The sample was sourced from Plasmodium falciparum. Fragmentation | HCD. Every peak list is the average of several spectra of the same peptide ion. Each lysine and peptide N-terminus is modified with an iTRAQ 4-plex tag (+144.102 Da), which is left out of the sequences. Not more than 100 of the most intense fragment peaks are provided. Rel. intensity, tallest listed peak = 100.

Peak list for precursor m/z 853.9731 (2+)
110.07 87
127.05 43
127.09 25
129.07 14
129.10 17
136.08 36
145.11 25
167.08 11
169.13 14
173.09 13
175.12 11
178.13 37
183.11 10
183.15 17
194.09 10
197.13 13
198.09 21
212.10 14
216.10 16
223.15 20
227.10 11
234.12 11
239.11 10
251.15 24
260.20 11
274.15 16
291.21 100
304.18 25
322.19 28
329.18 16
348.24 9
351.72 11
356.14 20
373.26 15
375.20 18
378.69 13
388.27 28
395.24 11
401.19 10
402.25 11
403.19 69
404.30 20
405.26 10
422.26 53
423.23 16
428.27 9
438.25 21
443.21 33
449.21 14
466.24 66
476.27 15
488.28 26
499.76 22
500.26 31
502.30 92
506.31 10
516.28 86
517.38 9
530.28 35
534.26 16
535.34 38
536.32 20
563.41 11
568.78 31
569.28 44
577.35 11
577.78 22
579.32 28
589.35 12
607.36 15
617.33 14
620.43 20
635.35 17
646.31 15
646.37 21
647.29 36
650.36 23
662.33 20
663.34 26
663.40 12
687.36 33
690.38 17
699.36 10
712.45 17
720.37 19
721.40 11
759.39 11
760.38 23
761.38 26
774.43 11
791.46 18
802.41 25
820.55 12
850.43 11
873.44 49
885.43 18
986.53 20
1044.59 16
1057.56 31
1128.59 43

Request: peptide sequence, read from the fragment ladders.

The precursor at m/z 853.9731, charge 2+, has a neutral mass of 1705.932 Da.

The y ladder begins at 19.018 (water plus a proton) and is read from the C-terminus:
y1 291.21: +272.19 = K(+144.10)
y2 422.26: +131.05 = M
y3 535.34: +113.08 = L/I
y4 663.40: +128.06 = Q
y5 791.46: +128.06 = Q
y 1044.59: +253.13 = a stretch that the mass alone does not identify
Final y -> MH+: 662.35 = a stretch that the mass alone does not identify

b-ion series, N-terminus onward, starting at 1.007 (a proton):
b1 274.15: +273.14 = E with the terminal +144.10
b2 403.19: +129.04 = E
b3 516.28: +113.09 = L/I
b4 663.34: +147.06 = F
b5 720.37: +57.03 = G

Given the precursor mass, the b ion at 720.37 and the y ion at 791.46 break bonds that are 196.12 apart: a gap, perhaps P + V

The steps fix EELFG<196.12>QQLMK, where a mass stands for residues that they leave open. L = Leu or Ile.

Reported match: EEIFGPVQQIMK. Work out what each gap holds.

PV accounts for the 196.12 gap (calc. 196.121).
The whole peptide comes to 1705.932 Da, against 1705.932 measured.

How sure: 0.99
Interpreted peaks:
291.21,y1
422.26,y2
535.34,y3
663.40,y4
791.46,y5
1044.59,y8
274.15,b1
403.19,b2
516.28,b3
663.34,b4
720.37,b5
646.37,y4-NH3
774.43,y5-NH3
375.20,a2
488.28,a3
635.35,a4
145.11,tag ion